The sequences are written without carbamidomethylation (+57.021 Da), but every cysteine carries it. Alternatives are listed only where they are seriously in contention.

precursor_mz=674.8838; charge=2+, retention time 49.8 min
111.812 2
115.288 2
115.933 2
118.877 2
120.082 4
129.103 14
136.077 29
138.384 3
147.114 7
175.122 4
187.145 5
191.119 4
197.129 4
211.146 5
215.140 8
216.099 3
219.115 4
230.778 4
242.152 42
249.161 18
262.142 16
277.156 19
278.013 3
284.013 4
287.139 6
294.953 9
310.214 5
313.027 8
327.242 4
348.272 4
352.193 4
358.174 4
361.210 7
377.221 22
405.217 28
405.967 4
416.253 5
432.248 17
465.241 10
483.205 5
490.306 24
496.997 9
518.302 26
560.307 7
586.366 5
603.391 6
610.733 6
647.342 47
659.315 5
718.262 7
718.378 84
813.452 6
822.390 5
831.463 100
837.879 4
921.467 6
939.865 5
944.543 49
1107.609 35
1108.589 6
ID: AGIYLLASQAVDK
Est. probability: 0.99
Alternatives: none in contention
PTMs: none
Chemical formula: C61H101N15O19
Matched intensity: 77%
Backbone bonds with an ion: 10 of 12
Protein: Probable guanine nucleotide exchange factor MCF2L2 (MCF2L2, Q86YR7)
Protein positions: 442-454
Precursor neutral mass: 1347.753 Da
Assignments: y1-H2O (129.103), imm Y (136.077), y1 (147.114), internal SQ (216.099), b3 (242.152), internal IY-CO (249.161), y2 (262.142), internal IY (277.156), internal ASQ (287.139), internal ASQA (358.174), y3 (361.210), a4 (377.221), b4 (405.217), y4 (432.248), a5 (490.306), b5 (518.302), y5 (560.307), y6 (647.342), y7 (718.378), y8-H2O (813.452), y8 (831.463), y9 (944.543), y10 (1107.609)

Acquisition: Organism: Homo sapiens. Fragmentation method: HCD.